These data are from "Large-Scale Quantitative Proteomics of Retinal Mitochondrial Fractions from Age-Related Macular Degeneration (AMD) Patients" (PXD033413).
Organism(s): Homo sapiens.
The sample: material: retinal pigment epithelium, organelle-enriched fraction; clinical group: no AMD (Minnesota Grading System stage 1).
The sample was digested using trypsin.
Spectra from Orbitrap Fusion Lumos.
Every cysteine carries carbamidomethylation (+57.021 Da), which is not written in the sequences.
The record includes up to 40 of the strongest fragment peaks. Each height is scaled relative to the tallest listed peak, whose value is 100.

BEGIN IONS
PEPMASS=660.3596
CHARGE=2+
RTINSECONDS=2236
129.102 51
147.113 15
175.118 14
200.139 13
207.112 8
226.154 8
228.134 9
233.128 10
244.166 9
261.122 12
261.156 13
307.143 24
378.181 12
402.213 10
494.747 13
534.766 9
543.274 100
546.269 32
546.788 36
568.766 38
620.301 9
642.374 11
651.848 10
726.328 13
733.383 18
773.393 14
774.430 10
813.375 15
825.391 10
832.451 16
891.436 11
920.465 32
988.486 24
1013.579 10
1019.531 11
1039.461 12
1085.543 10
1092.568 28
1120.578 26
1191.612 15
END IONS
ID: KATVFLNPAACK, probability 0.99
Mods: only the fixed ones; Monoisotopic mass: 1318.7067 Da; Cleavages seen: 9 of 11; Protein's organism: Homo sapiens; Measured neutral mass: 1318.705 Da; Residues the ladder does not order: L6-N7, P8-A9
Ion assignments:
| m/z | ion |
|---|---|
| 147.113 | y1 +K |
| 307.143 | y2 +C |
| 378.181 | y3 +A |
| 546.269 | y5 +PA |
| 773.393 | y7 +LN |
| 920.465 | y8 +F |
| 1019.531 | y9 +V |
| 1120.578 | y10 +T |
| 1191.612 | y11 +A |
| 200.139 | b2 +KA |
| 1013.579 | b10 |
| 129.102 | y1-H2O |
| 651.848 | prec-NH3++ |